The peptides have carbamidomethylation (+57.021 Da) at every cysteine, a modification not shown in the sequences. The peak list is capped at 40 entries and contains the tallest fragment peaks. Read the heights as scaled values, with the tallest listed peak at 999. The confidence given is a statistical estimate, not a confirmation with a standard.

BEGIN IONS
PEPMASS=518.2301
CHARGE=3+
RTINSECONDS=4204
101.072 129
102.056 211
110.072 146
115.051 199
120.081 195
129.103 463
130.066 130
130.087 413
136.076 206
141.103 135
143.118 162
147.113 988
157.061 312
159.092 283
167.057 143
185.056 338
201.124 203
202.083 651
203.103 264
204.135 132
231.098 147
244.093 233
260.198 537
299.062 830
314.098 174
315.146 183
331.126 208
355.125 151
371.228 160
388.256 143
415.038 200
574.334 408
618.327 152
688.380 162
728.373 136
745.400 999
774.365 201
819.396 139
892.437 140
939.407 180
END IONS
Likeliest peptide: SNEDQSM(ox)GNWQIK
Confidence: secure
Also possible: none found
Mods: oxidation on M7 | Formula: C63H97N19O25S | Error: +3.9 ppm | Backbone bonds with an ion: 9 of 12 | Protein: Prelamin-A/C (LMNA, P02545) | Protein's organism: Homo sapiens | Observed mass: 1551.668 Da
Ions assigned:
147.113: y1
260.198: y2
388.256: y3
574.334: y4
688.380: y5
745.400: y6
892.437: y7
202.083: b2
331.126: b3
129.103: y1-18
130.087: y1-17
371.228: y3-17
728.373: y6-17
185.056: b2-17
314.098: b3-17
244.093: NE internal
315.146: WQ internal
101.072: immonium Q
102.056: immonium E
159.092: immonium W

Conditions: Material from Homo sapiens was analysed. Proteins were proteolysed with trypsin. Acquired with HCD fragmentation.